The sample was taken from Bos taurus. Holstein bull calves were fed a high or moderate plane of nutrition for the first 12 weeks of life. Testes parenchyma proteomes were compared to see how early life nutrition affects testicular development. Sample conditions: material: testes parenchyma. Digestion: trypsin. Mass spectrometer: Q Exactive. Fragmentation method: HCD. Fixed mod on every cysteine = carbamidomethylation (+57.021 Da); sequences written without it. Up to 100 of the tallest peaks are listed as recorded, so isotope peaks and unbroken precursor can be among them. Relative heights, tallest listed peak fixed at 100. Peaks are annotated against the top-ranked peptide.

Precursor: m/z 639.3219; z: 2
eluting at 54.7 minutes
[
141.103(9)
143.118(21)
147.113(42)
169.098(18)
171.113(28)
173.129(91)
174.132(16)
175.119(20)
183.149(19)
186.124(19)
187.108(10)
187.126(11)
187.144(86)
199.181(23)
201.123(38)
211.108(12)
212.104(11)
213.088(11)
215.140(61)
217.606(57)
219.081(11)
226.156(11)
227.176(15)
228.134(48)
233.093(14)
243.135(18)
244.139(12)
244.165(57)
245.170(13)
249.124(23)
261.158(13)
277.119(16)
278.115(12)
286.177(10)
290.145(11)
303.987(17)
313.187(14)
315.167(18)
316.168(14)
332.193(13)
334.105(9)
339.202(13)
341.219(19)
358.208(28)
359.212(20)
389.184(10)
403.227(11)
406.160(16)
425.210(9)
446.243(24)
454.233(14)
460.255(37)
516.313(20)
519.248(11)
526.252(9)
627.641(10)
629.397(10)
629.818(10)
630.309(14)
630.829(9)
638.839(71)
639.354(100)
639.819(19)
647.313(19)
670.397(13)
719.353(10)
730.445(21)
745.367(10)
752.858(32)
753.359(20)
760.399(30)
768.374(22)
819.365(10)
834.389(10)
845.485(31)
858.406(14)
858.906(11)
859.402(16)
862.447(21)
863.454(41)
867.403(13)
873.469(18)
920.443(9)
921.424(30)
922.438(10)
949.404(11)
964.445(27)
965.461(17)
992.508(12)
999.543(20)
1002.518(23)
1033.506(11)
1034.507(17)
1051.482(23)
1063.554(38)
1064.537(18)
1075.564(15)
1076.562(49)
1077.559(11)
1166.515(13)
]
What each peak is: 147.113 [y1 +K] | 261.158 [b2 +FI] | 519.248 [b4 +EE] | 760.399 [b6 +LQ] | 630.309 [prec-H2O++]
Best hit: FIEELQQENK (uncertain, 50%)
Measured neutral mass: 1276.629 Da